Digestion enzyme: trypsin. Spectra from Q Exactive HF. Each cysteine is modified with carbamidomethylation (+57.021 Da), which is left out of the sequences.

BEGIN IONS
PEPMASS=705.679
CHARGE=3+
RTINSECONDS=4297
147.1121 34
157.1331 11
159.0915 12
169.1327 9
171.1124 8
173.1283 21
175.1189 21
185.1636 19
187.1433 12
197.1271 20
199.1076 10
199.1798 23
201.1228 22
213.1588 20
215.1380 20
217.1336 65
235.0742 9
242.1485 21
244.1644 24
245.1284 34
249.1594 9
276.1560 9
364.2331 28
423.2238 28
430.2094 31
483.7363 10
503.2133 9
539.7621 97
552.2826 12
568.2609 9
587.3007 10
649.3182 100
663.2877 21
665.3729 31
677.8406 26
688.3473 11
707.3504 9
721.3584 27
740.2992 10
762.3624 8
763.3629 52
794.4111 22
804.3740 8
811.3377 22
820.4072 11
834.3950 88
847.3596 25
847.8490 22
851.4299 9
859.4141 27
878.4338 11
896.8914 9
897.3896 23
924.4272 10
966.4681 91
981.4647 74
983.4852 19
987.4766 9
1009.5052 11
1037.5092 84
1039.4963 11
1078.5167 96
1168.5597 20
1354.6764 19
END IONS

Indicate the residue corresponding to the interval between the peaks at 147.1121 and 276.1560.
Difference 129.0439, in line with glutamate (E) (residue mass 129.0426).

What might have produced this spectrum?
LIHMGLEGDAPFANPEFEK
Conf.: almost certain, 99%

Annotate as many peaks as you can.
y1 at 147.1121 | internal-GL at 171.1124 | a2 at 199.1798 | internal-PF-CO at 217.1336 | internal-PF at 245.1284 | y2 at 276.1560 | b3 at 364.2331 | y3 at 423.2238 | internal-PFAN at 430.2094 | b9^2+ at 483.7363 | internal-PEFE at 503.2133 | y9^2+ at 539.7621 | y5 at 649.3182 | b6 at 665.3729 | y6 at 763.3629 | b7 at 794.4111 | y7 at 834.3950 | b8 at 851.4299 | b9 at 966.4681 | y8 at 981.4647 | a10 at 1009.5052 | b10 at 1037.5092 | y9 at 1078.5167

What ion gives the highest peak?
What appears at m/z 649.3182 is y5, namely the last 5 residues (PEFEK), charge 1+.